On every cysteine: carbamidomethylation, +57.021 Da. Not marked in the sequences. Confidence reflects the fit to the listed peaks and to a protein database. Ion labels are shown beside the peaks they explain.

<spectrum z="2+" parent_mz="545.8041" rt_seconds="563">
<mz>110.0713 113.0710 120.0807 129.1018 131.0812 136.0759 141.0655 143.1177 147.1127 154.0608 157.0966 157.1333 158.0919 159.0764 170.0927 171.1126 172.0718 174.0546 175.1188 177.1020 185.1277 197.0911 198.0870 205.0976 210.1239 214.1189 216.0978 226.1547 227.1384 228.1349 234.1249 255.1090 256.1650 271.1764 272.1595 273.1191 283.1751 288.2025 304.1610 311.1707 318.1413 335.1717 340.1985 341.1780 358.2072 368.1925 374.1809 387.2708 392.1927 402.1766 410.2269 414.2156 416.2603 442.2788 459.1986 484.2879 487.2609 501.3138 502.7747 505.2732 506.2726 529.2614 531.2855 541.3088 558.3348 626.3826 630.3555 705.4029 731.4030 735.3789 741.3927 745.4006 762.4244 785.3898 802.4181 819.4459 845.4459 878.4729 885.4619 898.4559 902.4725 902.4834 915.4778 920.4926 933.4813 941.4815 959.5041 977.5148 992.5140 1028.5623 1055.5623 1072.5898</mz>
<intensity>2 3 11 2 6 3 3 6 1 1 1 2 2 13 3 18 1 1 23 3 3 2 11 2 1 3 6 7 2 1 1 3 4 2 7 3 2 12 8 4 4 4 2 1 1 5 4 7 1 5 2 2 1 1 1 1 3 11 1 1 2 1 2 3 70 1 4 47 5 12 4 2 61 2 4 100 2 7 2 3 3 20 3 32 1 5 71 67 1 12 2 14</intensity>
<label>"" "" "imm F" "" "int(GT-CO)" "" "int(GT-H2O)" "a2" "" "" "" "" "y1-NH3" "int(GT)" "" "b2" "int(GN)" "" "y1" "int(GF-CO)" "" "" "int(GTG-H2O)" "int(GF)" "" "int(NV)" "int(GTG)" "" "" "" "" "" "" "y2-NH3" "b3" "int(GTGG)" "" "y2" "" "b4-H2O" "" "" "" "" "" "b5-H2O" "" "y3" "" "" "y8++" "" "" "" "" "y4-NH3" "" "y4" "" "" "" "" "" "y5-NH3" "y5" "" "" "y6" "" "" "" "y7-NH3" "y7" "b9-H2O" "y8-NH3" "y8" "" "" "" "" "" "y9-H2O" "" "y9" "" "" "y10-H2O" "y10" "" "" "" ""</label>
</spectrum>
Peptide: LGTGGFGNVIR
P(correct): 0.99
Theoretical neutral mass: 1089.5931 Da
Explained intensity: 79%
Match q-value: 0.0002

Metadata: Cleaved with trypsin. The spectra were recorded on Orbitrap Fusion Lumos.